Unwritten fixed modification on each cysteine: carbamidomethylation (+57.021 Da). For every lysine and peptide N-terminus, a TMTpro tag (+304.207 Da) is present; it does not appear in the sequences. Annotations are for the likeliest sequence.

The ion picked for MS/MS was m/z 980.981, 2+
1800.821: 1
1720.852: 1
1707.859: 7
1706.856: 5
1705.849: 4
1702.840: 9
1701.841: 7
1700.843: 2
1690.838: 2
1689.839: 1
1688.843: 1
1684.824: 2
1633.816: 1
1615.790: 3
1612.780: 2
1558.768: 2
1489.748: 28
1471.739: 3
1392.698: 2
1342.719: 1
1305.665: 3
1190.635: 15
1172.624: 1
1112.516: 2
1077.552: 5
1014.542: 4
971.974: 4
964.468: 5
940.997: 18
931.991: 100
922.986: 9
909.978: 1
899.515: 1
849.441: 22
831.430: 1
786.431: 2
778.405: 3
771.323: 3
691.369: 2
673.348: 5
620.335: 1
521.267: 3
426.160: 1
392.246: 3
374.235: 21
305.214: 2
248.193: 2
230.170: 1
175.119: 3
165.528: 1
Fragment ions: 175.119 is y1, 521.267 is y5, 620.335 is y6, 691.369 is y7, 778.405 is y8, 849.441 is y9, 964.468 is y10, 1077.552 is y11, 1190.635 is y12, 1305.665 is y13, 1392.698 is y14, 1489.748 is y15, 771.323 is b4, 1112.516 is b7, 831.430 is y9-H2O, 1471.739 is y15-H2O, 673.348 is b4-H3PO4, 786.431 is b5-H3PO4, 899.515 is b6-H3PO4, 1014.542 is b7-H3PO4, 1342.719 is b11-H3PO4, 931.991 is parent-H3PO4++, 971.974 is parent-H2O++, 305.214 is intact tag
Call: S[+79.9663]PSDLLDASAVSATSR
Estimated confidence: 99%
Modifications: phosphorylation on S1 | Elemental formula: C72[13C]7H135N20[15N]2O33P | Matched intensity: 66% | Bond coverage: 12 of 15 | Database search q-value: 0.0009 | Source protein: Syntaxin-10 (STX10, O60499) | Position in protein: 132-147 | Observed mass: 1959.947 Da | Residues whose order the peaks leave open: S12-S15

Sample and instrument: Taxonomy: Homo sapiens. Sample details: run type: fraction series; extract: Fe-NTA phosphopeptide enrichment; fraction: 2. Proteins were subjected to digestion with trypsin. Recorded with HCD fragmentation (instrument: Orbitrap Ascend).